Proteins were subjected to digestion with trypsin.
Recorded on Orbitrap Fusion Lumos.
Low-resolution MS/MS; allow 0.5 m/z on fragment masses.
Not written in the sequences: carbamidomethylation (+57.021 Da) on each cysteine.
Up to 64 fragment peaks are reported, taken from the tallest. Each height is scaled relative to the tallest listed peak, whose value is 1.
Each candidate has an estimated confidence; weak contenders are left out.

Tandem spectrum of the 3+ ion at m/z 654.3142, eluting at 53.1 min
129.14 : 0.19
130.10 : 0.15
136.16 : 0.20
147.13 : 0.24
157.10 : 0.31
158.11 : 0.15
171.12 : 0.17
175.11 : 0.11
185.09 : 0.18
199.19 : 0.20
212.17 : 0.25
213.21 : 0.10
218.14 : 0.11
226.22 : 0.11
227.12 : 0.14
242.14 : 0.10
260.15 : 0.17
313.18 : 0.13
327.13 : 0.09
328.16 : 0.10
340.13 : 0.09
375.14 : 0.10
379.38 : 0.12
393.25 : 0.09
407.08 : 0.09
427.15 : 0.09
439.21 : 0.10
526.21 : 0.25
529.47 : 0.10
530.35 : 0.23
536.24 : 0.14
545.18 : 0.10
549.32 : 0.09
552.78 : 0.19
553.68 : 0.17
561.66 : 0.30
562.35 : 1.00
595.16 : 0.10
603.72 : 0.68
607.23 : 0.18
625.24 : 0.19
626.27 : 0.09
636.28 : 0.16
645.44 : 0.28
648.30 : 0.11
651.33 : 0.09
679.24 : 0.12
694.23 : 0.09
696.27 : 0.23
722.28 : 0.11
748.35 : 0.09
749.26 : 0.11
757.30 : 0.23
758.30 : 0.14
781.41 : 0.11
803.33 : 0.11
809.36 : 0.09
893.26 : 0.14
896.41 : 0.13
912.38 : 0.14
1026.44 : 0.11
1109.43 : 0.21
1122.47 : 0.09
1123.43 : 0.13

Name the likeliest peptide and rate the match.
1) SPQNVVAIGDSGNDAEM[Oxidation]LK (confidence 99%)

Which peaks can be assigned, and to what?
157.10 a2 | 526.21 b5 | 147.13 y1 | 696.27 b7 | 625.24 b6 | 185.09 b2 | 607.23 y5 | 260.15 y2 | 536.24 y4 | 893.26 y8 | 313.18 b3 | 722.28 y6 | 648.30 prec-18^3+ | 781.41 a8 | 242.14 y2-18 | 407.08 y3 | 427.15 b4 | 809.36 b8 | 626.27 b6 isotope

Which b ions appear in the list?
b2, b3, b4, b5, b6, b7 and b8.

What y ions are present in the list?
y1, y2, y3, y4, y5, y6 and y8.

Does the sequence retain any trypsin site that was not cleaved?
No missed sites.

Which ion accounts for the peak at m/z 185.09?
m/z 185.09 = b2; the first 2 residues (SP), charge 1+.